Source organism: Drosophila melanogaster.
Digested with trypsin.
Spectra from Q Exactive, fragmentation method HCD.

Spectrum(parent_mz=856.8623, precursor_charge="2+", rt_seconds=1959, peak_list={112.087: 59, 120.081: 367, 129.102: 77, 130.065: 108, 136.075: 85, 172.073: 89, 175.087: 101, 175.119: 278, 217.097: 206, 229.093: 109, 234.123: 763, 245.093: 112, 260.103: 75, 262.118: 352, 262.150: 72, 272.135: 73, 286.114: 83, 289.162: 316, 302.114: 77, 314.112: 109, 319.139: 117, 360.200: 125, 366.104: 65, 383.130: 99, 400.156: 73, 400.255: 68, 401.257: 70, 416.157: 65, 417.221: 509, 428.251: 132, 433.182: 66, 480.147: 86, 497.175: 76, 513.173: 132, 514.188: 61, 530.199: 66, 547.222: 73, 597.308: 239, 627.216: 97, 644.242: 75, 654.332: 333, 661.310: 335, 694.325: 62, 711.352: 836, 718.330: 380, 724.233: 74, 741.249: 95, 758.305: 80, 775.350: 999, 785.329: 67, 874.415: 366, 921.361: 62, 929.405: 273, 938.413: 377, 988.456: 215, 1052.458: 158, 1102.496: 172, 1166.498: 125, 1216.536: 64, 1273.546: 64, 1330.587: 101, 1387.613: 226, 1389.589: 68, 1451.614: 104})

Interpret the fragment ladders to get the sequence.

Converting the precursor at m/z 856.8623 (2+) to neutral mass gives 1711.710 Da.

y series, read from the C-terminus, beginning at water plus a proton (19.018):
y1 175.119: +156.101 = R
y2 289.162: +114.043 = N
y3 360.200: +71.038 = A
y4 417.221: +57.021 = G
y6 661.310: +244.089 = possibly D + E, or M(+15.99) + P (order not shown)
y7 718.330: +57.020 = G
y8 775.350: +57.020 = G
y9 938.413: +163.063 = Y
y10 1052.458: +114.045 = N
y11 1166.498: +114.040 = N
y 1451.614: +285.116 = a gap of unknown composition
MH+ minus the last y ion: 261.10 = possibly F + N (order not shown)

Starting from a proton (1.007), the b series reads from the N-terminus:
b2 262.118: +261.111 = possibly F + N (order not shown)
b3 319.139: +57.021 = G
b 433.182: +114.043 = maybe N, or G + G
b 547.222: +114.040 = N

Partial sequence: <gap 261.111>G<gap 114.043>NNNYGG<gap 244.089>GANR.

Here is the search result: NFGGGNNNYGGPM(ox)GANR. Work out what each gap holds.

261.111 Da is NF, whose residues add up to 261.111.
114.043 Da is GG, whose residues add up to 114.043.
244.089 Da is PM(ox), whose residues add up to 244.088.
Peptide mass: 1711.712 Da (calculated).

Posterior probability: 99%
Ions assigned:
mz,ion
775.350,y8
711.352,y8-64
234.123,a2
417.221,y4
718.330,y7
938.413,y9
120.081,immonium F
874.415,y9-64
262.118,b2
661.310,y6
654.332,y7-64
289.162,y2
175.119,y1
597.308,y6-64
1387.613,y15-64
988.456,y10-64
1102.496,y11-64
1052.458,y10
360.200,y3
1166.498,y11
319.139,b3
245.093,b2-17
229.093,internal-NN
1451.614,y15
1330.587,y14-64
172.073,internal-GN
136.075,immonium Y
286.114,internal-GNN
302.114,b3-17
644.242,b7-17
272.135,y2-17
547.222,b6
400.156,internal-GNNN
530.199,b6-17
433.182,b5
416.157,b5-17
1216.536,y12-64
112.087,immonium R-17